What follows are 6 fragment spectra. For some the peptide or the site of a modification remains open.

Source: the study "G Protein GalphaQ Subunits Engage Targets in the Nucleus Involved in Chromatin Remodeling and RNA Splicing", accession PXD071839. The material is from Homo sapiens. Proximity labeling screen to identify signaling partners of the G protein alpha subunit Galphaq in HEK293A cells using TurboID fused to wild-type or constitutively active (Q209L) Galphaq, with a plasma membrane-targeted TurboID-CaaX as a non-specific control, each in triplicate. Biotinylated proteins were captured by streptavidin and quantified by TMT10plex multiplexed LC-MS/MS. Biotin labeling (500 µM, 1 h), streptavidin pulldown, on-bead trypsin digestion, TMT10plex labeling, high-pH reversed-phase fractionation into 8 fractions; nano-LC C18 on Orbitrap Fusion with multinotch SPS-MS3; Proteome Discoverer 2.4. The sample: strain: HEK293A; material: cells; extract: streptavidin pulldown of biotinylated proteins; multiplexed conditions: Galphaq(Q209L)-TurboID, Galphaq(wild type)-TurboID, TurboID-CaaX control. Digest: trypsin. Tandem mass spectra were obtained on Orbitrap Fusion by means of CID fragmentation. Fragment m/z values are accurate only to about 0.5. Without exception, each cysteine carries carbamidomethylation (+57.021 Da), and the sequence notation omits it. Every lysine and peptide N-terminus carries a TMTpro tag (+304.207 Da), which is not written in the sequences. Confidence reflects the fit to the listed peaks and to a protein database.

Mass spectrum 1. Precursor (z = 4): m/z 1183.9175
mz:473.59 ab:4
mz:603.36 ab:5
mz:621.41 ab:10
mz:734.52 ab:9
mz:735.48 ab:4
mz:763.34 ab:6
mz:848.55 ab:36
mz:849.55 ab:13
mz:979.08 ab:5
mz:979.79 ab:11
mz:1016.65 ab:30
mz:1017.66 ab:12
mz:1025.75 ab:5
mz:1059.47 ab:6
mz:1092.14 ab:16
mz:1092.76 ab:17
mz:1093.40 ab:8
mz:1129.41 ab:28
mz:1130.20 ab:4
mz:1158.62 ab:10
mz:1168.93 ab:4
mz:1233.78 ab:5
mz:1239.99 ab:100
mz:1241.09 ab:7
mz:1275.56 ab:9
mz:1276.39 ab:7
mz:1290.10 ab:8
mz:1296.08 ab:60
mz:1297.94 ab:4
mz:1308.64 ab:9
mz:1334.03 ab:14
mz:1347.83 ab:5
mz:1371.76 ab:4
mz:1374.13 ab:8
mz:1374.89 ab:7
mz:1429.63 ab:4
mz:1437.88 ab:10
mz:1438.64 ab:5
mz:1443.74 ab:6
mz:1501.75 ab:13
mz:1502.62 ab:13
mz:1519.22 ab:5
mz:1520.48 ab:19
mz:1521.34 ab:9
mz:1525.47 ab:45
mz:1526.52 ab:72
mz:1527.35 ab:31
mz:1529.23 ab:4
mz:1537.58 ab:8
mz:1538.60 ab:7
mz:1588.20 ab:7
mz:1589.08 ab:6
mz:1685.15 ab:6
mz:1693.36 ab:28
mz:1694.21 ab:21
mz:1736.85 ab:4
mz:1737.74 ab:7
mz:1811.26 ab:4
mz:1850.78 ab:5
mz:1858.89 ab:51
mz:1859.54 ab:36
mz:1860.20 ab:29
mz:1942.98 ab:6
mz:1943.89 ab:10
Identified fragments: y14++ at 979.08, y16++ +PE at 1092.14, y17++ +K at 1308.64, y18++ +M at 1374.13, y19++ +Q at 1437.88, y20++ +Q[+0.9840] at 1502.62, y21+++ +A at 1025.75, y24++ +PLT at 1693.36, y24+++ at 1129.41, y25+++ +S at 1158.62, y29+++ at 1296.08, y30+++ +N at 1334.03, b3 +TQS at 621.41, b4 +L at 734.52, b5 +N at 848.55, b7 +PA at 1016.65, b10 +PFS at 1347.83, b18++ at 1275.56, b33+++ at 1520.48, b3-H2O at 603.36, y29-H2O+++ or y29-NH3+++ at 1290.10, y27++ or b15 at 1858.89, b4 13C at 735.48, b5 13C at 849.55, b7 13C at 1017.66
Sequence: TQSLNPAPFSPLTAQ[+0.9840]QMKPEKPSTLQRPQETVIR (prob. 20%) / TQSLNPAPFSPLTAQQMKPEKPSTLQ[+0.9840]RPQETVIR (prob. 15%) / TQSLNPAPFSPLTAQQMKPEKPSTLQRPQETVIR selected as M+1 (prob. 15%) / TQSLNPAPFSPLTAQQ[+0.9840]MKPEKPSTLQRPQETVIR (prob. 15%)

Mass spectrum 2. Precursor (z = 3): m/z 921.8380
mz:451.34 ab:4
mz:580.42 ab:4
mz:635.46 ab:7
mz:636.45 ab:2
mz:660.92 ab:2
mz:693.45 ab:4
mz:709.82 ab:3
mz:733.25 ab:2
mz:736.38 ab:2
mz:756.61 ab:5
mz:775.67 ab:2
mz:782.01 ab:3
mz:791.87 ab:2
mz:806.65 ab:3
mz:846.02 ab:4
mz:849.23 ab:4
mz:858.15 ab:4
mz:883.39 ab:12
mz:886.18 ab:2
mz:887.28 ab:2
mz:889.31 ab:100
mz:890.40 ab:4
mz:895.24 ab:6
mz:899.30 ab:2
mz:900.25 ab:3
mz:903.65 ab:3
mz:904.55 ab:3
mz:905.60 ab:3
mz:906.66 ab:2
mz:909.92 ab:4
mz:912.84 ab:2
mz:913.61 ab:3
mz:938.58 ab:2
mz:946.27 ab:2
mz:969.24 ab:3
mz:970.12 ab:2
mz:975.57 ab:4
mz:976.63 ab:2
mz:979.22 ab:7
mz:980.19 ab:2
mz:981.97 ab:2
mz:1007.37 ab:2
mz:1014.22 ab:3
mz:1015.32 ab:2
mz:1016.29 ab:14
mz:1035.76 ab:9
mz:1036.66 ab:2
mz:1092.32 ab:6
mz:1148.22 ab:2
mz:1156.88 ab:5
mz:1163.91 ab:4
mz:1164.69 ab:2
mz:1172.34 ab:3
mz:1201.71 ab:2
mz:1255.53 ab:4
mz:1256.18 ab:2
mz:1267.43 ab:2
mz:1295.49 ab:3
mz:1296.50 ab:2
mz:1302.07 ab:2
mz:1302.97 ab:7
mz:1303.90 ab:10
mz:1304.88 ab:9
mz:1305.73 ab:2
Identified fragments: y1 +K at 451.34, y2 +E at 580.42, y3 +L at 693.45, y4 +L at 806.65, y12++ at 1014.22, y15++ +NSD at 1172.34, b4 at 736.38, b8++ at 756.61, b11++ +ANE at 913.61, b12++ +M at 979.22, b13++ +L at 1035.76, b14++ +L at 1092.32
Sequence: DNSDKTLEANEMLLEK selected as M+1 (prob. 80%) / DNSDKTLEAN[+0.9840]EMLLEK (prob. 15%)
Protein match: Myomegalin (PDE4DIP, Q5VU43)

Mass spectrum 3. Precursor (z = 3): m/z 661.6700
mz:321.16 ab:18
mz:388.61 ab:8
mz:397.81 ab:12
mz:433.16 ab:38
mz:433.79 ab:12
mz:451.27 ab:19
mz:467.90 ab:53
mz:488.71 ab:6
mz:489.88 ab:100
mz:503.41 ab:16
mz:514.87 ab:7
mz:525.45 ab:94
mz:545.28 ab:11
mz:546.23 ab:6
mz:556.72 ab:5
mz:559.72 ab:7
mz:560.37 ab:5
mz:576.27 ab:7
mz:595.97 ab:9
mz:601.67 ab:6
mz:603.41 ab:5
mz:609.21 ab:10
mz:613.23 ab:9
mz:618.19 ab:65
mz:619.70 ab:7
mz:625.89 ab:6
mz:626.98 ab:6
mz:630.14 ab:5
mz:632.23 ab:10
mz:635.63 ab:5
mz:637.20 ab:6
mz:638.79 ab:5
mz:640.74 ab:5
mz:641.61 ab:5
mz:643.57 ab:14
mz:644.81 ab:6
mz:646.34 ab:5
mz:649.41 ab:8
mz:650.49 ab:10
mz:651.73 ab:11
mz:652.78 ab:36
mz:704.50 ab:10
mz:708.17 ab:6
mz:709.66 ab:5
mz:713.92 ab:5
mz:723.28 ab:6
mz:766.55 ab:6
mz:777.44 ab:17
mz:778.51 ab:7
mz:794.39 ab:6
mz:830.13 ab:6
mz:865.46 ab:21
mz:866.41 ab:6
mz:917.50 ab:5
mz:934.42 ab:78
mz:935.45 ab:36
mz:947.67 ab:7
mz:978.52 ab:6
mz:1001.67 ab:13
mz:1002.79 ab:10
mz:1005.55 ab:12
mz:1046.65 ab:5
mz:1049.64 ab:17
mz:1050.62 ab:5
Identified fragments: y6 at 723.28, y8 +PN at 934.42, y8++ at 467.90, y9 +A at 1005.55, y9++ at 503.41, b4 at 794.39, b4++ at 397.81, b5 +A at 865.46, b6 +L at 978.52, b6++ at 489.88, b7 +A at 1049.64, b7++ at 525.45, b10++ +PNF at 704.50, b5 13C at 866.41, y8 13C at 935.45, b7 13C at 1050.62
Sequence: ECTVALAPNFTANN[+0.9840]R (prob. 70%) / ECTVALAPNFTAN[+0.9840]NR (prob. 20%)
Protein match: Centrosomal protein of 131 kDa (CEP131, Q9UPN4)

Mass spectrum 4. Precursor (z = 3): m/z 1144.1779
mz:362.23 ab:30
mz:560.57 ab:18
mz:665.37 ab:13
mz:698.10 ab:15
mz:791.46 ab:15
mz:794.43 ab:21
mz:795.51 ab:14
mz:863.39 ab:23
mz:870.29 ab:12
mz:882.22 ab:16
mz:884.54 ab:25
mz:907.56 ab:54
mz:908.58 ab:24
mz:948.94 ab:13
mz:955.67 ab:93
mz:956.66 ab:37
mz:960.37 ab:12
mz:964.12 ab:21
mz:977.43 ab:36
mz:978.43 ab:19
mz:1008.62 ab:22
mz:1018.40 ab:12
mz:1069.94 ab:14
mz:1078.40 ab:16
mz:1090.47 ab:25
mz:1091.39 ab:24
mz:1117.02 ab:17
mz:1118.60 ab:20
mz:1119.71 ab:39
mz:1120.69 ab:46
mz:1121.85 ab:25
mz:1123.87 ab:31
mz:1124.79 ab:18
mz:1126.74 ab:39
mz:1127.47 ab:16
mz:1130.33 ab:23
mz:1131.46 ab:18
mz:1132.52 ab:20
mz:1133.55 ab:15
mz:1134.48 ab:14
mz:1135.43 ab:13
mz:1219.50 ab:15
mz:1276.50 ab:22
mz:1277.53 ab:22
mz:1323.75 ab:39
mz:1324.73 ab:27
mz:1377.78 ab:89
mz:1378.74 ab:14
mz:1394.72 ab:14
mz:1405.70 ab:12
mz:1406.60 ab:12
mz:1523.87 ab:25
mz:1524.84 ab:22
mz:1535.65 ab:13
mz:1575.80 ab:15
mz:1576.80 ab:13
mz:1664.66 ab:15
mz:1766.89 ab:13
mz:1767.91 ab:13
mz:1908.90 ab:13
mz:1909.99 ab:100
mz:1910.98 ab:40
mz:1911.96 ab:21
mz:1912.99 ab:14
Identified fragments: no assignments
Sequence: unidentified

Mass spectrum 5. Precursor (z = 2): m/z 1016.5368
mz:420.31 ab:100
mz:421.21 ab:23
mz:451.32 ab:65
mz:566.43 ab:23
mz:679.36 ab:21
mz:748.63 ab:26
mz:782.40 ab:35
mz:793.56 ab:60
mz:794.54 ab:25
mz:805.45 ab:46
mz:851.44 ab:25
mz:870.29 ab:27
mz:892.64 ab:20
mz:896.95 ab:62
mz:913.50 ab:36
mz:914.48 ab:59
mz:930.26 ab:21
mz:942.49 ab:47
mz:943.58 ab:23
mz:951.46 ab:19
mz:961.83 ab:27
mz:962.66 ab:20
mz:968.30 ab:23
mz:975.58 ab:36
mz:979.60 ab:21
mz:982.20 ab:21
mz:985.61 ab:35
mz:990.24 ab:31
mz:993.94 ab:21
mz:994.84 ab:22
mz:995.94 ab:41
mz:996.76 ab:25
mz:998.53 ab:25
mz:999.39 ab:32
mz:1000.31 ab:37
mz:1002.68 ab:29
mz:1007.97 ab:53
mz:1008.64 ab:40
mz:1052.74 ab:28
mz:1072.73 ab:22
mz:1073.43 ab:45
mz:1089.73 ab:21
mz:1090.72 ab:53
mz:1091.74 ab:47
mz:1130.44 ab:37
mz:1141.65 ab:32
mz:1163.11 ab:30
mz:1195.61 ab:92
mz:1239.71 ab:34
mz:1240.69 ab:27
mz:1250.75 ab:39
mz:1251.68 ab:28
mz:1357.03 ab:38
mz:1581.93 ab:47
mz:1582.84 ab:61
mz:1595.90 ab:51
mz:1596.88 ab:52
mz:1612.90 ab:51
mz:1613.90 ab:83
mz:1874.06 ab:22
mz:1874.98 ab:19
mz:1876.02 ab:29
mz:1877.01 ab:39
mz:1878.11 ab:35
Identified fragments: y1 +K at 451.32, y2 +D at 566.43, y3 +L at 679.36, y4 +N at 793.56, y5 +V at 892.64, y7 +PT at 1090.72, y8 +C at 1250.75, y11 +QSF at 1612.90, b1 +N[+0.9840] at 420.31, b4 +QSF at 782.40, b5 +C at 942.49, b8 +PTV at 1239.71, b11 +NLD at 1581.93, y7-H2O at 1072.73, a5 at 914.48, prec-H2O++ at 1007.97, b1 13C at 421.21, y4 13C at 794.54, b5 13C at 943.58, b8 13C at 1240.69, y8 13C at 1251.68
Sequence: N[+0.9840]QSFCPTVNLDK (prob. 95%)
Bonds covered: 8 of 11; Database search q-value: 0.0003; Protein match: Large ribosomal subunit protein uL15 (RPL27A, P46776)

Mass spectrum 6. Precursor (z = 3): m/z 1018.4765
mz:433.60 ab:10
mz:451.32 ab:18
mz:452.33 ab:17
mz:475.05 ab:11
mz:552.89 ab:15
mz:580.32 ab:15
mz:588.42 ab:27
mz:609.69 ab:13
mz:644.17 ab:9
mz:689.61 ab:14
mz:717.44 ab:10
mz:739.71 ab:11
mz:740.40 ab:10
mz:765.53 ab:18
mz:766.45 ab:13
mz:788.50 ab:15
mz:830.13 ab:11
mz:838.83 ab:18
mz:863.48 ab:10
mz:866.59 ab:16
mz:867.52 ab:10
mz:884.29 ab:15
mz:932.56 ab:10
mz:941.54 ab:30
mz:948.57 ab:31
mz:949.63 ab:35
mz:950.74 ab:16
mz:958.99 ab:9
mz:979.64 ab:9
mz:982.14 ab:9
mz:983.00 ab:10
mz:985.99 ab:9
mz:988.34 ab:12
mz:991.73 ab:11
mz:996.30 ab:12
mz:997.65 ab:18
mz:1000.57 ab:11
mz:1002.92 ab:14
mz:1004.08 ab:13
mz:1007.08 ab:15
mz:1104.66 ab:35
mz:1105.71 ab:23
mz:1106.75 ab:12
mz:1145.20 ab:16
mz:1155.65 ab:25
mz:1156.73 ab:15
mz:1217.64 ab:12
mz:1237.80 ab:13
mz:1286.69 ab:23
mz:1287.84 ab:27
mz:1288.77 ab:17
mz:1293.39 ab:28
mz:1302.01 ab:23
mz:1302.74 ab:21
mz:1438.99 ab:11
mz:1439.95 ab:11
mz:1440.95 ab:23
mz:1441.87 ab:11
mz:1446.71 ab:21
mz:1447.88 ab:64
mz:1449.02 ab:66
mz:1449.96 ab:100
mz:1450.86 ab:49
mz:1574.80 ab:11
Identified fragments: y1 +K at 451.32, y2 +H at 588.42, y3 +E at 717.44, y4 +A at 788.50, y5 +C at 948.57, y5++ at 475.05, y7 +GV at 1104.66, y7++ at 552.89, y8 +L at 1217.64, y9++ +C at 689.61, y12++ +CQT at 884.29, y13++ +M at 949.63, b2 +FQ at 580.32, b4 +GQ at 765.53, b5 +T at 866.59, b7 +CE at 1155.65, b8 +M at 1286.69, b9 +C at 1446.71, b10 +Q at 1574.80, b5 13C at 867.52, y7 13C at 1105.71, b7 13C at 1156.73
Sequence: FQGQTCEMCQTCLGVCAEHK selected as M+1 (prob. 60%) / FQGQTCEMCQ[+0.9840]TCLGVCAEHK (prob. 20%)
Protein match: Integrin beta-1 (ITGB1, P05556)